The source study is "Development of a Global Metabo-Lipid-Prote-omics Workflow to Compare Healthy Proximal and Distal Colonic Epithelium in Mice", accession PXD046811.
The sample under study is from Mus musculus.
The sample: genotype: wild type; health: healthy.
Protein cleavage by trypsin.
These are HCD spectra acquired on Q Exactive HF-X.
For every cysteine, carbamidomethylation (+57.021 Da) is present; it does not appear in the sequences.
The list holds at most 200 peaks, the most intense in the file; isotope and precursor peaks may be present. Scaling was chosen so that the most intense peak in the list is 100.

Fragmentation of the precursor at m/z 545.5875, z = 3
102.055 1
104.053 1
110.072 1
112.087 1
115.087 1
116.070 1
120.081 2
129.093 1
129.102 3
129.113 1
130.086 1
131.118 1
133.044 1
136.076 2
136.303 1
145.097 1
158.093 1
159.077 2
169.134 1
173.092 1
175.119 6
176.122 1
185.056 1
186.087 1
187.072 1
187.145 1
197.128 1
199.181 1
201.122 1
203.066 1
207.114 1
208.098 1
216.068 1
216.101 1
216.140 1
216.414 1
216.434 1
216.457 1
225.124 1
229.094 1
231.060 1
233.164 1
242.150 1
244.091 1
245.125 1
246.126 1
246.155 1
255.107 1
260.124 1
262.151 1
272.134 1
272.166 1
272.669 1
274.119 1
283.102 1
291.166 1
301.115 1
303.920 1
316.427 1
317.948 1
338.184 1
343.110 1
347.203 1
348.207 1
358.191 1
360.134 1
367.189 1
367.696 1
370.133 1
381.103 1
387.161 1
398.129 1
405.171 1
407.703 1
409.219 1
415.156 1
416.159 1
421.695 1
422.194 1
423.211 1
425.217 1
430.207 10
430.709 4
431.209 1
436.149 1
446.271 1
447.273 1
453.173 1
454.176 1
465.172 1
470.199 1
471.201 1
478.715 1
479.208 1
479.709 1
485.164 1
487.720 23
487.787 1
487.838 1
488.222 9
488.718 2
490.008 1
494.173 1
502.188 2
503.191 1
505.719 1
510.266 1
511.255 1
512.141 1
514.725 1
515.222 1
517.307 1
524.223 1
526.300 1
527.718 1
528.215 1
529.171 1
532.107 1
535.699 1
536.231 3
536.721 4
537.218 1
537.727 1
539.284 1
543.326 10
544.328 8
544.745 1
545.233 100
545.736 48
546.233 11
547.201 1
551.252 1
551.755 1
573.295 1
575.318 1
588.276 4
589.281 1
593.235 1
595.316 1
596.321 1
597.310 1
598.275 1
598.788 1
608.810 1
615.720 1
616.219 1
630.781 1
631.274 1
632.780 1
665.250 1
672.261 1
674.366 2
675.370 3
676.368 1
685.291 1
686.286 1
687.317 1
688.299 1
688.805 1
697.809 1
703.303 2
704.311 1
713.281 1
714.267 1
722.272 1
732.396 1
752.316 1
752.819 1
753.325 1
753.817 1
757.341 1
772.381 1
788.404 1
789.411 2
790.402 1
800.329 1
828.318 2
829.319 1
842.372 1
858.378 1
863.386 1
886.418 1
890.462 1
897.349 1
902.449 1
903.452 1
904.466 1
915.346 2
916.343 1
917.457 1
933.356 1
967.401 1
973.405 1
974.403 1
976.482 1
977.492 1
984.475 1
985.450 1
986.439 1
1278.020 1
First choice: LQEYKDTCSTAYR (90%)
Molecular formula: C69H107N19O25S
Theoretical neutral mass: 1633.7406 Da
Cleavages seen: 10 of 12
From protein: Exocyst complex component 4 (Exoc4, O35382)
Residues: 613-625
Organism: Mus musculus
Measured neutral mass: 1633.741 Da
Stretches of unproven order: L1-Q2, C8-S9
Fragment ions: y_1 (175.119) | imm(Y) (136.076) | y_1-NH3 (158.093) | y_8 (973.405) | imm(R-NH3) (112.087) | y_12-NH3++ (752.819) | y_11-H2O++ (688.299) | b_2 (242.150) | y_12-NH3++ 13C (753.325) | y_10++ (632.780) | y_11-H2O++ 13C (688.805) | y_7 (858.378) | y_4 (510.266) | imm(E) (102.055) | y_2 (338.184) | b_2-NH3 (225.124) | y_3 (409.219) | y_9++ (551.252) | y_1 13C (176.122) | imm(R) (129.113) | y_6 (757.341) | y_8 13C (974.403) | y_10+++ (422.194) | y_9++ 13C (551.755) | imm(C(cam)) (133.044)
Looks chimeric with: DANNMPVTAR (2+), giving b_2 (187.072) | y_2 (246.155) | b_3 (301.115) | y_3 (347.203) | b_4 (415.156) | y_4 (446.271) | y_5 (543.326) | y_6 (674.366) | y_7 (788.404) | y_8 (902.449)